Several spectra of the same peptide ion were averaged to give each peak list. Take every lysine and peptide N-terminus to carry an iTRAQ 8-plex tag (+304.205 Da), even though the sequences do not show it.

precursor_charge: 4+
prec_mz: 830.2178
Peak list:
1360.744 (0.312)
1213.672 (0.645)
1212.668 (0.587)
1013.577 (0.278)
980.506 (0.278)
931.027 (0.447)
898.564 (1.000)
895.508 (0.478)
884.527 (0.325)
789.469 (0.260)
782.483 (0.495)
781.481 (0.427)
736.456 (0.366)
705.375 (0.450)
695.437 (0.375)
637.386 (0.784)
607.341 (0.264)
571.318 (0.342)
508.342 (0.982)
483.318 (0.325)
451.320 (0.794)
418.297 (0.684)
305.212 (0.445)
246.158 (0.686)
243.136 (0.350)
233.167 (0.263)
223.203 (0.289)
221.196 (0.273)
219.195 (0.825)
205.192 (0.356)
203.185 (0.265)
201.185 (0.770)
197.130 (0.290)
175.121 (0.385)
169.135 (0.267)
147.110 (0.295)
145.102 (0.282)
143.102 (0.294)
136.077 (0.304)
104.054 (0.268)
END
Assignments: {"175.121": "y1 +R", "898.564": "y8", "1013.577": "y9 +D", "483.318": "b3²⁺ +DLK", "695.437": "b7²⁺", "789.469": "b9²⁺ +MG", "895.508": "b11²⁺ +PD", "931.027": "b12²⁺ +A", "104.054": "immonium M", "305.212": "whole tag"}
Candidates:
1. DLKPVVEMGPDALIMSDPGLIMLVR, probability 0.90
Mods: only the fixed ones | Backbone bonds with an ion: 8 of 24 | From protein: tRNA hydroxylation protein P (trhP, P76403) | Taxon: Escherichia coli | Residues the ladder does not order: D1-K3, P4-E7, M8-G9, P10-D11, L13-S16, P18-V24

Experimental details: The sample analysed here came from Escherichia coli. These are HCD spectra.